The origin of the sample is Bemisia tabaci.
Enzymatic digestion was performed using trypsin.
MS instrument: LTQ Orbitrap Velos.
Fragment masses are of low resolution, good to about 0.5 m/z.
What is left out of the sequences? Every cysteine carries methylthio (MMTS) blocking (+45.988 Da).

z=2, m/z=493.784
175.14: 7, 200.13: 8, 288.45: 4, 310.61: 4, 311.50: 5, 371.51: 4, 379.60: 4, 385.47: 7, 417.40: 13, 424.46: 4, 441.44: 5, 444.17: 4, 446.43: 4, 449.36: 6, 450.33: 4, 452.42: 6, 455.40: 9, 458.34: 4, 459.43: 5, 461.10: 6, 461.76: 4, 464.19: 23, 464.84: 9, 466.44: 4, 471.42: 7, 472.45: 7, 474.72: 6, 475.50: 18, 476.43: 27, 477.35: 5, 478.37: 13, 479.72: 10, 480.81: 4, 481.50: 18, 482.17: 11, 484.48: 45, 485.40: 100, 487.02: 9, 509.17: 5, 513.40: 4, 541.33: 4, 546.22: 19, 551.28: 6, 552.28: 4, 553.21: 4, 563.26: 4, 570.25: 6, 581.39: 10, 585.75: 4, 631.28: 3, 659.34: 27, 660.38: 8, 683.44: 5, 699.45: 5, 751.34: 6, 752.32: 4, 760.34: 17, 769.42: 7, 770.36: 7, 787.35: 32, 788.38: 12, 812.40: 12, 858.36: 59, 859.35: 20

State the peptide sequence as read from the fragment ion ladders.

Neutral mass 985.553 Da (precursor m/z 493.784, 2+).

y-ion series, C-terminus onward, starting at 19.018 (water plus a proton):
y1 175.14: +156.12 = R
y3 417.40: +242.26 = maybe E + L/I, or K/Q + N; order not shown
y4 546.22: +128.82 = E
y5 659.34: +113.12 = L/I
y6 787.35: +128.01 = K/Q
y7 858.36: +71.01 = A
The gap from the last y ion to the whole peptide (MH+) is 128.20, which corresponds to K/Q

b series read N-terminus first; origin at a proton (1.007):
b2 200.13: +199.12 = maybe A + K/Q; order not shown
b(n) 570.25: +370.12 = an unassigned stretch
b(n) 683.44: +113.19 = L/I
b(n) 812.40: +128.96 = E
Remaining mass between the last b ion and MH+ - H2O: 156.15 = R

The peptide in the match is KAQLELER, at 985.556 Da by calculation. These steps cannot tell L from I or K from Q.

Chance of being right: 0.99
Annotated peaks:
* 175.14 = y1 +R
* 417.40 = y3 +LE
* 546.22 = y4 +E
* 659.34 = y5 +L
* 787.35 = y6 +Q
* 858.36 = y7 +A
* 200.13 = b2 +KA
* 570.25 = b5 +QLE
* 683.44 = b6 +L
* 812.40 = b7 +E
* 769.42 = y6-H2O
* 770.36 = y6-NH3
* 484.48 = parent-H2O++
* 660.38 = y5 isotope
* 788.38 = y6 isotope
* 859.35 = y7 isotope